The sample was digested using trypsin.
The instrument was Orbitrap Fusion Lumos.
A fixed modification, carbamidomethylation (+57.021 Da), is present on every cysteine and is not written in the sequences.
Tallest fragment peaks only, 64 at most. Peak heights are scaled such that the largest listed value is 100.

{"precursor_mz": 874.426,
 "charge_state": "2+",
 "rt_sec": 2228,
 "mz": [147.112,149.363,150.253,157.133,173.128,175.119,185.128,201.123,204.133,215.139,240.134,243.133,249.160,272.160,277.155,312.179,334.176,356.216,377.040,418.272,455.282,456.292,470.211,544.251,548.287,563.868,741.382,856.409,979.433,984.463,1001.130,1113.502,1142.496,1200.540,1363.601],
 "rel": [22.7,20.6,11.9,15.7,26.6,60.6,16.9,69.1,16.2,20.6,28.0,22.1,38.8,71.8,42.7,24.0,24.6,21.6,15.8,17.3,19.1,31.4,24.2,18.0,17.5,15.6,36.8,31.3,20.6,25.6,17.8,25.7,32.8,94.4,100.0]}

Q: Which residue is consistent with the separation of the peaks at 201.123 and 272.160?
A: Peak-to-peak difference 71.037; matches alanine (A), residue mass 71.037.

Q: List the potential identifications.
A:
1. TVAIYSEQDANLMHR, probability 99%

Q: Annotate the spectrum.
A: internal AI-CO at 157.13, a2 at 173.13, y1 at 175.12, internal AI at 185.13, b2 at 201.12, internal IY-CO at 249.16, b3 at 272.16, internal IY at 277.16, y2 at 312.18, y6 at 741.38, y7 at 856.41, y8 at 984.46, y9 at 1113.50, y10 at 1200.54, y11 at 1363.60

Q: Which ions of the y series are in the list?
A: y1, y2, y6, y7, y8, y9, y10 and y11.

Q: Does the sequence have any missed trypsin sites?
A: It has none.

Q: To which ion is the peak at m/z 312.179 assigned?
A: The peak at m/z 312.179 belongs to y2, i.e. the last 2 residues (HR), charge 1+.